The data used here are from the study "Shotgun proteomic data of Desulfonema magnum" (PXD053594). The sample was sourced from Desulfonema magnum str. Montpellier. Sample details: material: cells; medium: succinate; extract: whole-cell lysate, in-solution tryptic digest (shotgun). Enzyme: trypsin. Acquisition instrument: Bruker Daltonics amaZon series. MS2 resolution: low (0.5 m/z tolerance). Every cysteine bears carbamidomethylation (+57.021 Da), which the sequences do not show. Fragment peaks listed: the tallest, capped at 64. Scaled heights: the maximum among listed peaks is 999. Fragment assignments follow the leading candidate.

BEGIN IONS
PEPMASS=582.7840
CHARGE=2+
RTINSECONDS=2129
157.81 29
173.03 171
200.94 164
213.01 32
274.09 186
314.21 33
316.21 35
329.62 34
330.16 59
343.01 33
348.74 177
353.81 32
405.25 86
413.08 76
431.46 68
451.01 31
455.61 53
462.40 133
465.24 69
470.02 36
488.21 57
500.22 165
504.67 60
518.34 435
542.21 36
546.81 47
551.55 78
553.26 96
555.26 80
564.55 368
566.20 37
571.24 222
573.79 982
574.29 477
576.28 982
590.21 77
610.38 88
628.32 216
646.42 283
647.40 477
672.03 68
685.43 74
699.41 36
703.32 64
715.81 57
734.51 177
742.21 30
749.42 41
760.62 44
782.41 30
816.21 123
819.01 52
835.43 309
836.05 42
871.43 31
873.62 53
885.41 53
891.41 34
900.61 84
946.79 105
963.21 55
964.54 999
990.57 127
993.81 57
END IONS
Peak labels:
- y2, 274.09
- b3, 330.16
- y3, 405.25
- y4, 462.40
- b5-18, 500.22
- b5, 518.34
- precursor-18^2, 573.79
- y6, 576.28
- b7-18, 628.32
- b7, 646.42
- y7, 647.40
- b8-18, 685.43
- b8, 703.32
- y8, 734.51
- y9, 835.43
- b10, 891.41
- y10, 964.54
- b11, 990.57
Peptide call: TVETSAGGGMVR
Match confidence: 99%
Theoretical neutral mass: 1163.5605 Da
Precursor mass error: -6.0 ppm
Intensity explained: 61%
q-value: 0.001
Protein: Nucleoid-associated protein dnm_020120 (dnm_020120, A0A975GLU4)
Species: Desulfonema magnum
Observed mass: 1163.553 Da
Order taken from the database: T1-V2